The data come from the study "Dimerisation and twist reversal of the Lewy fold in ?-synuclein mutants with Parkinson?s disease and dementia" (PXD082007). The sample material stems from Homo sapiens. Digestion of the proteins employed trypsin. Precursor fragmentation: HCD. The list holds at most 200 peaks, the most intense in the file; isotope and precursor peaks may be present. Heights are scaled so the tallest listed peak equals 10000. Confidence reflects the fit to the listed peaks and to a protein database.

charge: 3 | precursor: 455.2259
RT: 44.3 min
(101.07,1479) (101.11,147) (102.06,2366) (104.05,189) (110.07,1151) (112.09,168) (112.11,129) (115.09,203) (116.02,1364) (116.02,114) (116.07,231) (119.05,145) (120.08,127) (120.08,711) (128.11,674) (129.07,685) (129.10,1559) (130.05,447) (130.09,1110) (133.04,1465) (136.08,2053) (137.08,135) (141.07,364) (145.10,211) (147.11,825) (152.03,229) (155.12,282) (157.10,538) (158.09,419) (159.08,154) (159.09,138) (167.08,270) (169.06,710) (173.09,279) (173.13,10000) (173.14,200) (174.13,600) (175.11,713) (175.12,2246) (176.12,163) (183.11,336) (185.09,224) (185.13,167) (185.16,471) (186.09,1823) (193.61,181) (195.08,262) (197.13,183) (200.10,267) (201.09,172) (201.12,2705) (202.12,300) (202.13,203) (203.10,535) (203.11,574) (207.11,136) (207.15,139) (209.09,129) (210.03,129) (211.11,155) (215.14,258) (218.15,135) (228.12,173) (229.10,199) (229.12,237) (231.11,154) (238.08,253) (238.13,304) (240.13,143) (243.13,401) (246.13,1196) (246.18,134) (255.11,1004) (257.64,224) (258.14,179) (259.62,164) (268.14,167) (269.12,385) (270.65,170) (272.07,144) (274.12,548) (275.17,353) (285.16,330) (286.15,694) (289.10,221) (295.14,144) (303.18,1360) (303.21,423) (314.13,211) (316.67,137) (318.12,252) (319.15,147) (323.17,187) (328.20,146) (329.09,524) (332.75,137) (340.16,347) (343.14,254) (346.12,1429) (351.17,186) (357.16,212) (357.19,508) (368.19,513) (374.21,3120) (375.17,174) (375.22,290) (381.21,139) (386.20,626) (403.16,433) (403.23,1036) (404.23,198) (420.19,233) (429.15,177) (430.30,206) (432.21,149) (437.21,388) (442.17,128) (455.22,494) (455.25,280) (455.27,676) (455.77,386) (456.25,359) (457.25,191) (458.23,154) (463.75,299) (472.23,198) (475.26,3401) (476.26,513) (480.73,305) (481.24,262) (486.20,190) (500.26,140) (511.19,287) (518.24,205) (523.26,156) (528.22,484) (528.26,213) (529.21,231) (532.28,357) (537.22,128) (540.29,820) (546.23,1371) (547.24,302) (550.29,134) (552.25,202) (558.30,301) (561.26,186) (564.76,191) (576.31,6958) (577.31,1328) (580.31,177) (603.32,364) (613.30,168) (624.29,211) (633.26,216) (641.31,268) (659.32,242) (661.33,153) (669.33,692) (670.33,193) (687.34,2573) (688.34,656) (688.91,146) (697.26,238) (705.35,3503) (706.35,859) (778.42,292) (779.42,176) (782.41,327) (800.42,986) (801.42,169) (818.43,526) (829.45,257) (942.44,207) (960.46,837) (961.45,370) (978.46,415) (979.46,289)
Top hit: TVGQC[Carbamidomethyl]LETTAQR
Match confidence: high
PTMs: carbamidomethylation on C5; Precursor error: -0.2 ppm; Matched intensity: 66%; Cleavages seen: 10 of 11; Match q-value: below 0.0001; Taxon: Homo sapiens; Order taken from the database: T1-V2
Identified fragments:
a2: 173.13
y5: 576.31
y6: 705.35
y4: 475.26
y3: 374.21
b2: 201.12
y6-H2O: 687.34
imm E: 102.06
y1: 175.12
GQ internal: 186.09
VG-CO internal: 129.10
imm Q: 101.07
imm C(cam): 133.04
GQC[Carbamidomethyl] internal: 346.12
b5: 546.23
y2: 303.18
y5 13C: 577.31
C[Carbamidomethyl]L-CO internal: 246.13
y7-H2O: 800.42
y6 13C: 706.35
y8-H2O: 960.46
TT-CO internal: 175.11
y2-NH3: 286.15
y6-H2O 13C: 688.34
b4: 386.20
a2 13C: 174.13
C[Carbamidomethyl]L internal: 274.12
VG internal: 157.10
TT internal: 203.10
y7: 818.43
y4 13C: 476.26
b4-H2O: 368.19
y3-NH3: 357.19
precursor+++: 455.22
b5-H2O: 528.22
C[Carbamidomethyl]LE internal: 403.16
y1-NH3: 158.09
y8: 978.46
LE internal: 243.13
y8-H2O 13C: 961.45
b2-H2O: 183.11
VGQ internal: 285.16
y8-H2O++: 480.73
y4++: 238.13
b5 13C: 547.24
y5-H2O: 558.30
y3 13C: 375.22
y8 13C: 979.46
TA internal: 173.09
b6-H2O: 641.31
AQ internal: 200.10
LE-CO internal: 215.14
b6: 659.32
b5-NH3: 529.21
TT-H2O internal: 185.09
QC[Carbamidomethyl] internal: 289.10
TA-CO internal: 145.10
a5: 518.24
b2 13C: 202.13
y4-H2O: 457.25
b3: 258.14
y7-H2O 13C: 801.42
imm R-NH3: 112.09
y1 13C: 176.12
y4-NH3: 458.23
b3-H2O: 240.13